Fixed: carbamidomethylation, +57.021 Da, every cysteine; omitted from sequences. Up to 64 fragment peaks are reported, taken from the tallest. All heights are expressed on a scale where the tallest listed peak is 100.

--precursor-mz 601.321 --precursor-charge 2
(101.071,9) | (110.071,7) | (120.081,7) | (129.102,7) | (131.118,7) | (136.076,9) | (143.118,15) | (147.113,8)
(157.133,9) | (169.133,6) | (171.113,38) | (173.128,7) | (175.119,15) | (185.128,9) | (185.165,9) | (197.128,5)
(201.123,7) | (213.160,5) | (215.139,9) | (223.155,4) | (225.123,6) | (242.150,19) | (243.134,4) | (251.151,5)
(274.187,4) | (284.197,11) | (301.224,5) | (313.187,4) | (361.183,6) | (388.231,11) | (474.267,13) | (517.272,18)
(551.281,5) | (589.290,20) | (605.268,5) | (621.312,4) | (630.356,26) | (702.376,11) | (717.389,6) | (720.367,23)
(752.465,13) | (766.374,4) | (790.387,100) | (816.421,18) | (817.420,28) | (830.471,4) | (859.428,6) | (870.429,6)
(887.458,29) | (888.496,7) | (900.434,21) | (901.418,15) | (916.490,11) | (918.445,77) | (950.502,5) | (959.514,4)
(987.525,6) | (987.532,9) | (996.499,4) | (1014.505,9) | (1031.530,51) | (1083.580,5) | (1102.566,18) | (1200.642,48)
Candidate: VALQCLENVR
Estimated confidence: near certain, 99%
Close rivals: none found
PTMs: only the fixed ones
Elemental formula: C50H88N16O16S
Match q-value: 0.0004
From protein: Nuclear pore protein (NbNup93b, W6JLE2)
Order taken from the database: none
Fragment annotation:
(101.071,9) Imm-Q | (110.071,7) unassigned | (120.081,7) unassigned | (129.102,7) unassigned | (131.118,7) unassigned | (136.076,9) unassigned | (143.118,15) a2 | (147.113,8) unassigned
(157.133,9) internal-AL-CO | (169.133,6) unassigned | (171.113,38) b2 | (173.128,7) unassigned | (175.119,15) y1 | (185.128,9) internal-AL | (185.165,9) unassigned | (197.128,5) unassigned
(201.123,7) unassigned | (213.160,5) unassigned | (215.139,9) internal-LE-CO | (223.155,4) unassigned | (225.123,6) internal-LE-H2O | (242.150,19) internal-LQ | (243.134,4) internal-LE | (251.151,5) unassigned
(274.187,4) y2 | (284.197,11) b3 | (301.224,5) unassigned | (313.187,4) internal-ALQ | (361.183,6) unassigned | (388.231,11) y3 | (474.267,13) unassigned | (517.272,18) y4
(551.281,5) unassigned | (589.290,20) unassigned | (605.268,5) unassigned | (621.312,4) unassigned | (630.356,26) y5 | (702.376,11) unassigned | (717.389,6) unassigned | (720.367,23) unassigned
(752.465,13) unassigned | (766.374,4) unassigned | (790.387,100) y6 | (816.421,18) unassigned | (817.420,28) unassigned | (830.471,4) unassigned | (859.428,6) unassigned | (870.429,6) unassigned
(887.458,29) unassigned | (888.496,7) unassigned | (900.434,21) y7-H2O | (901.418,15) y7-NH3 | (916.490,11) unassigned | (918.445,77) y7 | (950.502,5) unassigned | (959.514,4) unassigned
(987.525,6) unassigned | (987.532,9) unassigned | (996.499,4) unassigned | (1014.505,9) y8-NH3 | (1031.530,51) y8 | (1083.580,5) unassigned | (1102.566,18) y9 | (1200.642,48) unassigned

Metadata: Organism: Nicotiana benthamiana. Experimental condition: material: leaf nuclear fractions and isolated Cajal bodies; extract: fluorescence-activated sorted nuclei and particles, crosslink reversed; method: label-free, Orbitrap Exploris 480, top20 HCD; pooled peak list. The digesting enzyme was trypsin. Charge deconvolution was applied to those fragments whose charge was readable.